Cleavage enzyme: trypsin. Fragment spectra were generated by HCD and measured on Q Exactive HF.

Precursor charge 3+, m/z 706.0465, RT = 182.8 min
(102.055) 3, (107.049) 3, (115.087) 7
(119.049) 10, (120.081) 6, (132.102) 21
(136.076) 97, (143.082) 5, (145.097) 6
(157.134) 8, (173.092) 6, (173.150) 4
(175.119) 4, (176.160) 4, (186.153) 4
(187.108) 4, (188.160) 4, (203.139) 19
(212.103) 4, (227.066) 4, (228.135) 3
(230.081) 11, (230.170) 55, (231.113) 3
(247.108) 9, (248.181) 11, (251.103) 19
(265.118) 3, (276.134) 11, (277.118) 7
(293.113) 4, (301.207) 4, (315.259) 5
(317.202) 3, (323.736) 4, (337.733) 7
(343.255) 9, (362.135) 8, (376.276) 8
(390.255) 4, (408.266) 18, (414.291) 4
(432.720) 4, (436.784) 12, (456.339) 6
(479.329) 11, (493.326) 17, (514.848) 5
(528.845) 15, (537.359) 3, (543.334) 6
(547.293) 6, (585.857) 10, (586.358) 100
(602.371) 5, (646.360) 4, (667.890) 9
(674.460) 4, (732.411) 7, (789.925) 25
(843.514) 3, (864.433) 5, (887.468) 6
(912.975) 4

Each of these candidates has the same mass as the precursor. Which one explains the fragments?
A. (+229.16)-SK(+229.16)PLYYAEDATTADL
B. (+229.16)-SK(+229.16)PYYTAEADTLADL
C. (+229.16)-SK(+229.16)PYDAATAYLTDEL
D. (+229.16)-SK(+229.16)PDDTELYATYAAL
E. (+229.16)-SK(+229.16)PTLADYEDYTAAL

E

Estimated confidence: 99%
Assignments:
imm. E: 102.055
int AA-CO: 115.087
y1: 132.102
imm. Y: 136.076
int AA: 143.082
int TA-CO: 145.097
int TA: 173.092
y2: 203.139
intact tag: 230.170
int YT-H2O: 247.108
int YT: 265.118
int YE: 293.113
b1: 317.202
b2(2+): 337.733
b4(2+): 436.784
b5(2+): 493.326
b6(2+): 528.845
b7(2+): 586.358
b8(2+): 667.890
b2: 674.460
b9(2+): 732.411
b10(2+): 789.925
b12-H2O(2+): 912.975